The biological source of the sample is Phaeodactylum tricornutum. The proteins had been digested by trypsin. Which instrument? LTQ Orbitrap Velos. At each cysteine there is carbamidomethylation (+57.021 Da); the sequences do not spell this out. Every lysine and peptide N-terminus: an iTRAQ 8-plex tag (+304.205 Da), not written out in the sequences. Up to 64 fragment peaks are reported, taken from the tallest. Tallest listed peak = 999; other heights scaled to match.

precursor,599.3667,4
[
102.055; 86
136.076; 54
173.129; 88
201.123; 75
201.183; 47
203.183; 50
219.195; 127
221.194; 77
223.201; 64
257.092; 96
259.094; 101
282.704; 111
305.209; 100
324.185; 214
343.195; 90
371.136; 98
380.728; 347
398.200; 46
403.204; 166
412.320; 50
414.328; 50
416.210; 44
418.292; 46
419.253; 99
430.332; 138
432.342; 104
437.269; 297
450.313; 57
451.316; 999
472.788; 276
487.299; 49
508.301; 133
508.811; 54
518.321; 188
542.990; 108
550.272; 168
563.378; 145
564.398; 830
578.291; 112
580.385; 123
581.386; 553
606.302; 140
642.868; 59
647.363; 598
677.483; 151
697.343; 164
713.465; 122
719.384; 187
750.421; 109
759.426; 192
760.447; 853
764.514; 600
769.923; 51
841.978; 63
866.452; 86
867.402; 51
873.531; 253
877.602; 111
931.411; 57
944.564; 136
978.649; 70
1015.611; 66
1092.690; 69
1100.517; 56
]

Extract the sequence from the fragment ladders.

The neutral mass calculated from the precursor m/z 599.3667 and charge 4+ is 2393.438 Da.

Take water plus a proton (19.018) as the start and read the y series from the C-terminus:
y1 451.316: +432.298 = K(+304.21)
y2 564.398: +113.082 = L/I
y3 677.483: +113.085 = L/I
y4 764.514: +87.031 = S
y5 877.602: +113.088 = L/I
y6 978.649: +101.047 = T
y7 1092.690: +114.041 = N
MH+ - last y ion: 1301.75 = residues left unassigned

b series read N-terminus first; origin at a proton (1.007):
b1 419.253: +418.246 = N with the terminal +304.21
b2 518.321: +99.068 = V
b3 647.363: +129.042 = E
b4 760.447: +113.084 = L/I
b5 873.531: +113.084 = L/I
b6 944.564: +71.033 = A
b7 1015.611: +71.047 = A

Joining the ladders at b 1015.611 and y 1092.690: 287.15 = possibly M + R (order not shown)

These steps get as far as NVELLAA{287.15}NTLSLLK, leaving the gaps open. L is written for L/I.

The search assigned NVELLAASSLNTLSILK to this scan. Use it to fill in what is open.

SSL accounts for the 287.15 gap (calc. 287.148).
Calculated mass 2393.435 Da; observed 2393.438 Da.

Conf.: 0.99
Fragment matches:
- 451.316: y1
- 564.398: y2
- 282.704: y2^2+
- 677.483: y3
- 764.514: y4
- 877.602: y5
- 978.649: y6
- 1092.690: y7
- 419.253: b1
- 518.321: b2
- 647.363: b3
- 760.447: b4
- 873.531: b5
- 944.564: b6
- 1015.611: b7
- 173.129: int SL-CO
- 201.123: int SL
- 343.195: int LAAS
- 416.210: int SLNT
- 102.055: immonium E
- 305.209: intact tag